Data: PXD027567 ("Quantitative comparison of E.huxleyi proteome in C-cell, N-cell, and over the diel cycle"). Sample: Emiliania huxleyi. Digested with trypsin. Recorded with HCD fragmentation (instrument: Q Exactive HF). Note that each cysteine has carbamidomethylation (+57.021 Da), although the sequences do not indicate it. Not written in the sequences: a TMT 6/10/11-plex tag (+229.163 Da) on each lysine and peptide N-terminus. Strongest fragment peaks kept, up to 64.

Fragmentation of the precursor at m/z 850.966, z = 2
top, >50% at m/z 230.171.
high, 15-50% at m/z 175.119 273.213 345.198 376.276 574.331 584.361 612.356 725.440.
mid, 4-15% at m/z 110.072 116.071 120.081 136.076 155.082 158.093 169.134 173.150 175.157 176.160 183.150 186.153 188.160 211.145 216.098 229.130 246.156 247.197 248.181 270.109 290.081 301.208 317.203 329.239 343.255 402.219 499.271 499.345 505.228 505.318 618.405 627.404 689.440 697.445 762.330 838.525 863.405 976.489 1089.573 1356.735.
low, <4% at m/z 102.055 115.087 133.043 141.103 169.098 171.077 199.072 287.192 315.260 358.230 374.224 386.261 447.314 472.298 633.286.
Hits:
1) DGPLLICESGAIAR | almost certain
Chemical formula: C70[13C]4H126N19[15N]O23S | Calculated monoisotopic mass: 1699.9130 Da | Share of listed intensity explained: 58% | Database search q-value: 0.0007 | Measured neutral mass: 1699.917 Da
Labelled peaks:
230.171  whole tag
345.198  b1
175.119  y1
725.440  b5
612.356  b4
584.361  a4
574.331  y6
402.219  b2
697.445  a5
838.525  b6
1356.735  y13
158.093  y1-NH3
976.489  y9
499.271  b3
863.405  y8
229.130  y2-NH3
216.098  int(SGA)
317.203  a1
246.156  y2
1089.573  y10
374.224  a2
102.055  immonium E
133.043  immonium C(cam)